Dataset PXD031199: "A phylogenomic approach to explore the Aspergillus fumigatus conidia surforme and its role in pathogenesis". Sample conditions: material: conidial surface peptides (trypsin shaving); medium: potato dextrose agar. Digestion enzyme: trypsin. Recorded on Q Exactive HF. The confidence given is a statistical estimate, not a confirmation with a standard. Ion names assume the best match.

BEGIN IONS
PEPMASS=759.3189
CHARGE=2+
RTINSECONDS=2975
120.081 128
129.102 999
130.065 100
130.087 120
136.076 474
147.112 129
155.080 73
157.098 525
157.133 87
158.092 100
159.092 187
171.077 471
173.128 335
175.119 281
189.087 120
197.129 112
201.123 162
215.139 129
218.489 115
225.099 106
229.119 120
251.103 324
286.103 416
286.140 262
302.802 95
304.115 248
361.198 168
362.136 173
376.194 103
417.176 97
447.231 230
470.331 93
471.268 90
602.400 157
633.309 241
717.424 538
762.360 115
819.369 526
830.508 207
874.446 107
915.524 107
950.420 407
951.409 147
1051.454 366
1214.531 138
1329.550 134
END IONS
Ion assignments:
| m/z | ion |
|---|---|
| 175.119 | y1 |
| 376.194 | y3 |
| 447.231 | y4 |
| 633.309 | y5 |
| 762.360 | y6 |
| 819.369 | y7 |
| 950.420 | y8 |
| 1051.454 | y9 |
| 1214.531 | y10 |
| 1329.550 | y11 |
| 189.087 | b2 |
| 304.115 | b3 |
| 158.092 | y1-NH3 |
| 171.077 | b2-H2O |
| 286.103 | b3-H2O |
| 136.076 | immonium Y |
| 159.092 | immonium W |
Call: STDYTMGEWASNR
Confidence: very strong
PTMs: none
Molecular formula: C63H92N18O24S
Calculated mass: 1516.6253 Da
From protein: Extracellular metalloproteinase mep (mep, P46075)
Neutral mass: 1516.623 Da